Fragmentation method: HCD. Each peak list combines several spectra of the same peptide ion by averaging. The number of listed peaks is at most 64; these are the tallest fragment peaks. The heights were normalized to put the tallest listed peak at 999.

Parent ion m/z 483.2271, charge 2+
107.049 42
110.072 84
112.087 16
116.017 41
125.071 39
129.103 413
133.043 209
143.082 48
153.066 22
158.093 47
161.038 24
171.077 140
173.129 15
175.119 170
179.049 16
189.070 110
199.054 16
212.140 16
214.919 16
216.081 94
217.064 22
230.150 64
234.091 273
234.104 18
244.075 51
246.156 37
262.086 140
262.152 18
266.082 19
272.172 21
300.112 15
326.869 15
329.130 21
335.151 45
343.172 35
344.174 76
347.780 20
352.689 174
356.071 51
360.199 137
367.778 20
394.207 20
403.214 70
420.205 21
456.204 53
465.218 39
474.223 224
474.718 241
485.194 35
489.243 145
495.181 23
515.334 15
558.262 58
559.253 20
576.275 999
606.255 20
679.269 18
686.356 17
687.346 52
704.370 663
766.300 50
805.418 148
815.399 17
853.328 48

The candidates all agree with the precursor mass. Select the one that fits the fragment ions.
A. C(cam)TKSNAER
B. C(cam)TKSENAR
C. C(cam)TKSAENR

Which one? B, C(cam)TKSENAR.

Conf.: 99%
Peaks accounted for: 175.119 y1, 246.156 y2, 360.199 y3, 489.243 y4, 576.275 y5, 704.370 y6, 352.689 y6²⁺, 805.418 y7, 403.214 y7²⁺, 262.086 b2, 606.255 b5, 158.093 y1-NH3, 343.172 y3-NH3, 558.262 y5-H2O, 559.253 y5-NH3, 686.356 y6-H2O, 687.346 y6-NH3, 344.174 y6-NH3²⁺, 394.207 y7-H2O²⁺, 244.075 b2-H2O, 133.043 a1, 234.091 a2, 474.223 precursor-H2O²⁺, 474.718 precursor-NH3²⁺, 212.140 internal TK-H2O, 230.150 internal TK, 112.087 immonium R-NH3